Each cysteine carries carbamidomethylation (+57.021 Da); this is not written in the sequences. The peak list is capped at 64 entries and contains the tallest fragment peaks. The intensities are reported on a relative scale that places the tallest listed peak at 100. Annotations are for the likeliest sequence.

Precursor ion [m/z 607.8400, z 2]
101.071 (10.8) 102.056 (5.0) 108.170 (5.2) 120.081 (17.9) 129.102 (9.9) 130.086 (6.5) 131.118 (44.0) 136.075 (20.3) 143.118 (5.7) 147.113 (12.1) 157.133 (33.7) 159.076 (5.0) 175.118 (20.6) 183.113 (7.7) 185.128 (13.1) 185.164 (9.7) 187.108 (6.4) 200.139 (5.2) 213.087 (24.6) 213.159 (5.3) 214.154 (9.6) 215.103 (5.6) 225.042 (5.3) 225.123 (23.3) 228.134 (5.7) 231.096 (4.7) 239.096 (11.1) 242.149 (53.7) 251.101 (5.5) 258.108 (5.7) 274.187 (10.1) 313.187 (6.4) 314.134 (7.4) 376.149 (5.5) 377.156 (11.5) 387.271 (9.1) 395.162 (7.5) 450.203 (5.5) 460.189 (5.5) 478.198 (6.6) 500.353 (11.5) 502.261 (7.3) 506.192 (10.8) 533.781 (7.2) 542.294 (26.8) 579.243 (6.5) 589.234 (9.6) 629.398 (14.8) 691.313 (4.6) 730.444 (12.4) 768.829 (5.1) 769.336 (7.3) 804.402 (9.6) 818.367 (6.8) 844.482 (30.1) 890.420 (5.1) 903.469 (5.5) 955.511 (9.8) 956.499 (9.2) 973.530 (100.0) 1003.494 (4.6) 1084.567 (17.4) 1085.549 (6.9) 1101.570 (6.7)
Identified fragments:
175.118	y1 +R
274.187	y2 +V
387.271	y3 +L
500.353	y4 +L
629.398	y5 +E
730.444	y6 +T
844.482	y7 +N
973.530	y8 +E
242.149	b2 +LQ
955.511	y8-18
956.499	y8-17
1084.567	y9-17
542.294	y9-18(2+)
225.123	b2-17
214.154	a2
185.164	int. LV-28
213.087	int. TE-18
213.159	int. LV
231.096	int. TE
258.108	int. QE
101.071	immonium Q
102.056	immonium E
Sequence: LQENTELLVR
Assignment confidence: almost certain
Modified residues: none | Monoisotopic mass: 1213.6667 Da | Precursor mass error: -1.0 ppm | Explained intensity: 52% | Taxon: Marchantia polymorpha | Measured neutral mass: 1213.665 Da

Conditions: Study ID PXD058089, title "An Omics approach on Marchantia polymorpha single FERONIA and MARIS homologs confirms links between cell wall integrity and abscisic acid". Taxonomy: Marchantia polymorpha. Experimental condition: run type: fraction series; material: thallus with rhizoids; pooled conditions: Tak-1, Tak-2, Mpfer-1, Mpmri-1; extract: strong cation exchange fractionation; fraction: SCX fraction 5. Protein digestion was performed with trypsin. The instrument was Q Exactive Plus, and the fragmentation method was HCD.